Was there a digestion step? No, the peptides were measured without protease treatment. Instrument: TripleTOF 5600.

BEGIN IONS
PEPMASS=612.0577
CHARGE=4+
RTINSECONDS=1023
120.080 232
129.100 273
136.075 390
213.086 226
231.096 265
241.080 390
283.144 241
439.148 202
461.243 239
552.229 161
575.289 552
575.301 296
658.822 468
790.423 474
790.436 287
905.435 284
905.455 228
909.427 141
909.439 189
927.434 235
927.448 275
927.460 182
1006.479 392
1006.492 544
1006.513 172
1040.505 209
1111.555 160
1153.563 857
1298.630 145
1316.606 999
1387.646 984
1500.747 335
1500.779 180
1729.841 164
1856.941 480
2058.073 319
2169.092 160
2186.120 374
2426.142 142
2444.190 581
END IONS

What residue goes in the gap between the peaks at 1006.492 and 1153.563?
The interval measures 147.071 and matches phenylalanine (F), residue mass 147.068.

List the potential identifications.
EEESLKTQLAYFTDSKNTGRQ
Posterior probability: 0.99

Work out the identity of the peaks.
120.080 (imm. F); 136.075 (imm. Y); 231.096 (a2+); 241.080 (b2-H2O+); 461.243 (y4+); 575.289 (y5+); 658.822 (y11++); 790.423 (y7+); 905.435 (y8+); 927.448 (b8-H2O+); 1006.492 (y9+); 1040.505 (b9-H2O+); 1111.555 (b10-H2O+); 1153.563 (y10+); 1298.630 (y11-H2O+); 1316.606 (y11+); 1387.646 (y12+); 1500.747 (y13+); 1729.841 (y15+); 2058.073 (y18+); 2169.092 (y19-H2O+)